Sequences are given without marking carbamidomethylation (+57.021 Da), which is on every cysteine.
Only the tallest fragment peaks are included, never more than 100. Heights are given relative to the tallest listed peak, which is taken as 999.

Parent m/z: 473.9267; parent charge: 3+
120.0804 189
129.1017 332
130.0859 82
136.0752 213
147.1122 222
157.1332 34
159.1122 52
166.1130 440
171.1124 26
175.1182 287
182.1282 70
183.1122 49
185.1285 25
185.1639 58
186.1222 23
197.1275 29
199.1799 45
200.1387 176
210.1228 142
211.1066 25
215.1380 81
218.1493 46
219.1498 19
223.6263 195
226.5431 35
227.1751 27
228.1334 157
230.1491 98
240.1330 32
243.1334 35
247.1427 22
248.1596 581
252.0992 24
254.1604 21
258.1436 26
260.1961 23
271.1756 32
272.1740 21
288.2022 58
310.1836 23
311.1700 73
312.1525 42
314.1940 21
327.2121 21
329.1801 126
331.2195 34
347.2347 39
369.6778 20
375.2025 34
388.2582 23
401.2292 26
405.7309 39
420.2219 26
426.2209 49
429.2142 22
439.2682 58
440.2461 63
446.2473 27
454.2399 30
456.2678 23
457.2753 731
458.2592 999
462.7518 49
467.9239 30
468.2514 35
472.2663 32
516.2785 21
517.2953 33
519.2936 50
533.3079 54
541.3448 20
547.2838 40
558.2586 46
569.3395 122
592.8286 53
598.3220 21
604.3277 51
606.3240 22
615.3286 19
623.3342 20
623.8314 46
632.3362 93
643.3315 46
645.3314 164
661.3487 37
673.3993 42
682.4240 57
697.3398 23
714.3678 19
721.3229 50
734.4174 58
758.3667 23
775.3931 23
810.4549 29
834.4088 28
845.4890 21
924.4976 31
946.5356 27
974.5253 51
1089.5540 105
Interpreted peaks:
- 175.1182: y1 +R
- 331.2195: y2 +R
- 166.1130: y2^2
- 446.2473: y3 +D
- 223.6263: y3^2
- 369.6778: y5^2 +YE
- 426.2209: y6^2 +I
- 547.2838: y8^2 +LE
- 171.1124: b2 +IG
- 327.2121: b3 +R
- 569.3395: b5 +LE
- 682.4240: b6 +I
- 845.4890: b7 +Y
- 974.5253: b8 +E
- 1089.5540: b9 +D
- 623.3342: b10^2 +R
- 314.1940: y2-NH3
- 558.2586: y4-NH3
- 721.3229: y5-NH3
- 834.4088: y6-NH3
- 645.3314: y10-NH3^2
- 310.1836: b3-NH3
- 541.3448: a5
- 946.5356: a8
- 467.9239: prec-H2O^3
- 468.2514: prec-NH3^3
- 136.0752: imm Y
Candidate peptides: {"IGRLEIYEDRR": 0.99}
Monoisotopic mass: 1418.7630 Da; Mass error: -3.3 ppm; Backbone bonds with an ion: 8 of 10; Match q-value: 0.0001; Protein: Response regulator with CheY-like receiver domain and winged-helix DNA-binding domain (Ferpe_0988, H9UC55); Precursor neutral mass: 1418.758 Da; Order taken from the database: I1-G2, L4-E5

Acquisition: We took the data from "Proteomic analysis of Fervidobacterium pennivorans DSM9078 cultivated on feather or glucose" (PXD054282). organism=Fervidobacterium pennivorans DSM 9078. Sample conditions: strain: DSM 9078; genome: CP003260. Enzyme: trypsin. Data acquired on Orbitrap Exploris 480.